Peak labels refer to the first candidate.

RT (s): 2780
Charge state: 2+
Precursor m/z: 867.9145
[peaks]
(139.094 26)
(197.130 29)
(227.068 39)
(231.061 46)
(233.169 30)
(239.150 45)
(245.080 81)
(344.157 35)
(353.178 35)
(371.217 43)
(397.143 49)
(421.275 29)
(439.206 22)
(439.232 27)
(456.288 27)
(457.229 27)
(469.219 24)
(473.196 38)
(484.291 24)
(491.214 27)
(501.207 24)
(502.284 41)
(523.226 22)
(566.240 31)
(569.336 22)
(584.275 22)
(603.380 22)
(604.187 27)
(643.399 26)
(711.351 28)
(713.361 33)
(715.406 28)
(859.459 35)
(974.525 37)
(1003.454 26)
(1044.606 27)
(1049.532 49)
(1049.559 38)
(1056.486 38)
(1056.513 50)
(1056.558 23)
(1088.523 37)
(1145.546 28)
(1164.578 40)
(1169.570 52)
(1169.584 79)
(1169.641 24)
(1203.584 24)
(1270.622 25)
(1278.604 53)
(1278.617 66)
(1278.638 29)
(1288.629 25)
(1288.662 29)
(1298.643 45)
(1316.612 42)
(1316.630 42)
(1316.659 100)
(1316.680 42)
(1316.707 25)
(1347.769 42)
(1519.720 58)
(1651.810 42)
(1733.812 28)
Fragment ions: 566.240 (y5), 1049.532 (y9), 1278.604 (y11), 245.080 (b2), 457.229 (b4), 1056.486 (b9), 1169.584 (b10), 1316.659 (b11), 227.068 (b2-18), 1298.643 (b11-18), 1288.662 (a11), 484.291 (internal VRDI), 491.214 (internal FLDD)
Putative IDs: {"EDVINDVRDIFLDDG": "strong"}
Matched intensity: 27% | Organism: Homo sapiens

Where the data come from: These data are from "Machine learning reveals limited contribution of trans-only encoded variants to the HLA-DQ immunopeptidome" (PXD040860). Sampled organism(s): Homo sapiens. The sample: run type: fraction series; strain: IHW09063; material: HLA-homozygous B lymphoblastoid cells; medium: RPMI with 15% fetal bovine serum and sodium pyruvate; extract: HLA-DQ-bound peptides (SPVL3 antibody affinity eluate); fraction: RP-HPLC fraction 26. The peptides were analyzed without enzymatic digestion. Acquisition instrument: TripleTOF 5600.